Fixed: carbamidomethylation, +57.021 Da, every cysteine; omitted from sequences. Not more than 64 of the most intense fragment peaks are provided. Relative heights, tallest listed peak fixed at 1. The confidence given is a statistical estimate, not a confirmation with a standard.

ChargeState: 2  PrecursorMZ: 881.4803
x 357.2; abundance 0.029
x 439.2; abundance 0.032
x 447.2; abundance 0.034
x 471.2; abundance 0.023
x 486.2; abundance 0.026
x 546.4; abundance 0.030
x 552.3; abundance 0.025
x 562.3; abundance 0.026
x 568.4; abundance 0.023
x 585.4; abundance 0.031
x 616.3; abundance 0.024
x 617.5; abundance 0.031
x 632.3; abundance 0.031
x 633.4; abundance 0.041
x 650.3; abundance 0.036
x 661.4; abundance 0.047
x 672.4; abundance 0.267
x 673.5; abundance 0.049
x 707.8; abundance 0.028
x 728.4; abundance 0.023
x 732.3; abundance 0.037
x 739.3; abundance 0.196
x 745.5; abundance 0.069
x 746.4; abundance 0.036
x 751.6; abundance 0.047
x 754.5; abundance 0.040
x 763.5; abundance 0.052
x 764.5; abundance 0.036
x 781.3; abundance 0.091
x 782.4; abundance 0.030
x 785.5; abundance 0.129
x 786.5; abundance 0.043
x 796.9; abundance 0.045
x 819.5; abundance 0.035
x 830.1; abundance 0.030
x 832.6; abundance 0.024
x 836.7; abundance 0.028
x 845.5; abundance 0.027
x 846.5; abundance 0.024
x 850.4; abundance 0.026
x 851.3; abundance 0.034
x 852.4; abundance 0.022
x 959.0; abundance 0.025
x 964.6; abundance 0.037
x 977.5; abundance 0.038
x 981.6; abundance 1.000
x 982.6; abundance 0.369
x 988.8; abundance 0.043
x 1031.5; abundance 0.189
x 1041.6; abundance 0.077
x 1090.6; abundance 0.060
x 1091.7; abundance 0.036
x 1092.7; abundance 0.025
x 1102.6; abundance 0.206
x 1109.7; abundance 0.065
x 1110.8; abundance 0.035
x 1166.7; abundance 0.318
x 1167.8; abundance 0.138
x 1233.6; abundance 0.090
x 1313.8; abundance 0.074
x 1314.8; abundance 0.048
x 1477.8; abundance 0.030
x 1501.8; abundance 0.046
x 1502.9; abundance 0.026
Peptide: FISTFGQPVISNNPLK
Posterior probability: 99%
Chemical formula: C82H128N20O23 | Matched intensity: 60% | Cleavages seen: 10 of 15 | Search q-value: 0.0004 | Residues the ladder does not order: F1-I2, S3-T4, P8-V9, P14-K16
Explained peaks:
| m/z | ion |
|---|---|
| 357.2 | y(3) |
| 471.2 | y(4) |
| 585.4 | y(5) |
| 672.4 | y(6) |
| 673.5 | y(6) isotope |
| 763.5 | b(7)-H2O |
| 781.3 | b(7) |
| 782.4 | b(7) isotope |
| 785.5 | y(7) |
| 786.5 | y(7) isotope |
| 964.6 | y(9)-NH3 |
| 977.5 | b(9) |
| 981.6 | y(9) |
| 982.6 | y(9) isotope |
| 1090.6 | b(10) |
| 1109.7 | y(10) |
| 1110.8 | y(10) isotope |
| 1166.7 | y(11) |
| 1167.8 | y(11) isotope |
| 1313.8 | y(12) |
| 1314.8 | y(12) isotope |
| 1501.8 | y(14) |

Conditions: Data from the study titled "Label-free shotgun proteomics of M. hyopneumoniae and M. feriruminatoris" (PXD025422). The study covers Mesomycoplasma hyopneumoniae 232 and Mycoplasma feriruminatoris. Conditions of this sample: strain: 232; material: cells; medium: Hayflick medium without glucose with 0.5% sodium pyruvate; time: 48 h growth. The proteins underwent trypsin digestion. Which instrument and fragmentation? LTQ Orbitrap Velos and CID. Fragments were measured at unit resolution, so match them within 0.5 m/z.